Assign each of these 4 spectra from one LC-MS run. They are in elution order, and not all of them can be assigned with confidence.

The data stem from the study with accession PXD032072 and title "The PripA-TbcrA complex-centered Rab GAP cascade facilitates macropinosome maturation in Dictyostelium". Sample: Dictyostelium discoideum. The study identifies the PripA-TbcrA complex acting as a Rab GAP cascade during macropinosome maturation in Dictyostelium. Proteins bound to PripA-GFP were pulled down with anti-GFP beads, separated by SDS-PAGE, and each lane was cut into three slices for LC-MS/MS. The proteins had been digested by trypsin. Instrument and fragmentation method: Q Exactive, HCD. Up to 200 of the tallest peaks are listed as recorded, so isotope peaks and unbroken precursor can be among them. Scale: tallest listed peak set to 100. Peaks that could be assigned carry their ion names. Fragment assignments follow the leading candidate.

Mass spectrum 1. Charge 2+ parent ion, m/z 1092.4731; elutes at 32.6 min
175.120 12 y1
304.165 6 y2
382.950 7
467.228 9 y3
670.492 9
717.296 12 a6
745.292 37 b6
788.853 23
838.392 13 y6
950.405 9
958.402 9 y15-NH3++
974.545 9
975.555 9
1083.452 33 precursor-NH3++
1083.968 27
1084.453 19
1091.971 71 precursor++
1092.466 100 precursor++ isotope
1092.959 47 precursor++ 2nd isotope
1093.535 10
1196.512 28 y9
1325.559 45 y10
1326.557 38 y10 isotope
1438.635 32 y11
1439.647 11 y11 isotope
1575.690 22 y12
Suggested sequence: SYQDNHIENEDEEIYER as its M+1 isotope (almost certain, 99%)
From protein: GTP cyclohydrolase 1 (gchA, Q94465)
Location: 7-23
Protein's organism: Dictyostelium discoideum

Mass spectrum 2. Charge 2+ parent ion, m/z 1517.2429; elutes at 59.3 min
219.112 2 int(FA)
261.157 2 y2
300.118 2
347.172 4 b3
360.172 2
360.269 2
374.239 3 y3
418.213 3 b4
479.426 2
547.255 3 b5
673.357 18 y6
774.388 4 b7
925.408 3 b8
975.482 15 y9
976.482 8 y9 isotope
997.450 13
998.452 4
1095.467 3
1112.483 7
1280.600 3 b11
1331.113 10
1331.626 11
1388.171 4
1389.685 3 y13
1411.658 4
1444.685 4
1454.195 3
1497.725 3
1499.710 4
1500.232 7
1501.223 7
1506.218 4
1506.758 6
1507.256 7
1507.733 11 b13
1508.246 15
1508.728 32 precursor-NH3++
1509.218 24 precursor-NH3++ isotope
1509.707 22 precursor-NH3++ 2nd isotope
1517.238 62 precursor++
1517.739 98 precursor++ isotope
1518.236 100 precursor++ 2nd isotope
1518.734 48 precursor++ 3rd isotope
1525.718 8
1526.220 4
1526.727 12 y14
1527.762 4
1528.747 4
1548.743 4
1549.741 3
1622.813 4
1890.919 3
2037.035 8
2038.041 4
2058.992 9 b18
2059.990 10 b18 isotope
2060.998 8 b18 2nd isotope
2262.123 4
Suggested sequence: AQFAEVQEQLNQVHSLVDSNTPSDLNK with a sodium ion in place of a proton (+21.982 Da); the site is not settled (about even, 40%)

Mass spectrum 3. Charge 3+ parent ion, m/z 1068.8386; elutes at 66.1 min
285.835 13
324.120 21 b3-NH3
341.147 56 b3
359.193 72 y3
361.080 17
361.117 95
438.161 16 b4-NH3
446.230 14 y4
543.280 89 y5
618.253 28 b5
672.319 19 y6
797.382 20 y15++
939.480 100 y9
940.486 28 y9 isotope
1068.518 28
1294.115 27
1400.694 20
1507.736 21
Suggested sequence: NPENYFAEVEQAAFSPSHM[Oxidation]VPGIEPSPDK as its M+1 isotope (more likely than not, 80%); NPENYFAEVEQAAFSPSH[Oxidation]MVPGIEPSPDK as its M+1 isotope (less likely, 5%)
Localization is not certain.
From protein: Catalase-A (catA, O77229)
Location: 301-329
Protein's organism: Dictyostelium discoideum

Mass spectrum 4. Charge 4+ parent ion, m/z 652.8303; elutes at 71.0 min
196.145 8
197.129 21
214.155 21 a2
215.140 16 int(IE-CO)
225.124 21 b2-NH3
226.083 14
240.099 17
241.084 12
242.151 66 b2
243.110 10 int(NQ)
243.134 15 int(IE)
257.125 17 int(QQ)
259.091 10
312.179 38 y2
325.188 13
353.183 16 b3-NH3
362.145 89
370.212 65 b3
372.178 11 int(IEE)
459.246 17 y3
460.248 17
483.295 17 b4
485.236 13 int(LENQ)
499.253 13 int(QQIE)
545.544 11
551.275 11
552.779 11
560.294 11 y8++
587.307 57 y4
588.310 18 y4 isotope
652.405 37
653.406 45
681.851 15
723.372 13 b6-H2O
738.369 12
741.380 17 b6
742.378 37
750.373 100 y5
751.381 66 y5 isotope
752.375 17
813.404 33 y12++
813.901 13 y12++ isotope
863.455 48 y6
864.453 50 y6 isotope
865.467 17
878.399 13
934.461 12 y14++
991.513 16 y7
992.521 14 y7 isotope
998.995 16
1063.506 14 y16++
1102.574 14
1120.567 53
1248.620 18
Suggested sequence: IQQIEELENQLEQQLYQFHR + a sodium ion in place of a proton (+21.982 Da) (site open) (highly likely, 90%)
From protein: PH domain-containing protein DDB_G0275795 (DDB_G0275795, Q1ZXL0)
Location: 710-729
Protein's organism: Dictyostelium discoideum